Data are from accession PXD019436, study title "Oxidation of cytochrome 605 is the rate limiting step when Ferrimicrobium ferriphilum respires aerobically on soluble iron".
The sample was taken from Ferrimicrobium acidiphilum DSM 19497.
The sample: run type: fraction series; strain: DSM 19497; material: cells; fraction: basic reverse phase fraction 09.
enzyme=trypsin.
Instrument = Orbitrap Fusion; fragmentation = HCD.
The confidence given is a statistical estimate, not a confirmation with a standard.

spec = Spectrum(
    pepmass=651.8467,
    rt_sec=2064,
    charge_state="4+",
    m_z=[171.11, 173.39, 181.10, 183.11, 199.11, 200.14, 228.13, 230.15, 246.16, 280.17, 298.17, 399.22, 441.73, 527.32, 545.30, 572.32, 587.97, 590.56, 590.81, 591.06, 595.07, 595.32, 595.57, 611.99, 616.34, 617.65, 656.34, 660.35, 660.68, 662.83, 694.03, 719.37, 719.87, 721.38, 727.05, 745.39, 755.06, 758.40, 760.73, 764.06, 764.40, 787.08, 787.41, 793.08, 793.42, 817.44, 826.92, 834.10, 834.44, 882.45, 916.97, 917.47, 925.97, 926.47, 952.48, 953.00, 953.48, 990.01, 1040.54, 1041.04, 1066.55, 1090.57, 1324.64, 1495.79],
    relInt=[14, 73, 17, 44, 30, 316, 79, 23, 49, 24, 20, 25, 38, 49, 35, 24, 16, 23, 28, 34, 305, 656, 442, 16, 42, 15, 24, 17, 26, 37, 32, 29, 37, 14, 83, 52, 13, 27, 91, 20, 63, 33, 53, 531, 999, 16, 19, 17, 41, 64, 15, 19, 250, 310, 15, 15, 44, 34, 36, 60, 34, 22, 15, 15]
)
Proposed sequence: NLPTVTKPTSQLEELAHQ(+0.98)AAVEAR
How sure: secure, 99%
Mods: deamidation on Q18; Calculated mass: 2603.3555 Da; Explained intensity: 88%; Cleavages seen: 15 of 23; Species: Ferrimicrobium acidiphilum; Measured neutral mass: 2603.358 Da; Residues whose order the peaks leave open: N1-L2, P8-T9, S10-Q11, E13-L15, A20-E22, A23-R24
Fragment ions: y2+ = 246.16 | y5+ = 545.30 | y6+ = 616.34 | y7+ = 745.39 | y8+ = 882.45 | y8++ = 441.73 | y9+ = 953.48 | y12+ = 1324.64 | y12++ = 662.83 | y13++ = 719.37 | y15++ = 826.92 | y17++ = 925.97 | y17+++ = 617.65 | y18++ = 990.01 | y18+++ = 660.35 | y19++ = 1040.54 | y19+++ = 694.03 | y20+++ = 727.05 | y21+++ = 760.73 | y22+++ = 793.08 | y22++++ = 595.07 | b2+ = 228.13 | b22+++ = 787.08 | y17-H2O++ = 916.97 | b15-H2O++ = 817.44 | a2+ = 200.14 | int PTV-H2O = 280.17 | int PTV = 298.17 | int PTVT = 399.22 | int PTVTK = 527.32 | y22++++ M+1 = 595.32 | y22++++ M+2 = 595.57 | y18+++ M+1 = 660.68 | y13++ M+1 = 719.87 | b22+++ M+1 = 787.41 | y22+++ M+1 = 793.42 | y17-H2O++ M+1 = 917.47 | y17++ M+1 = 926.47 | y19++ M+1 = 1041.04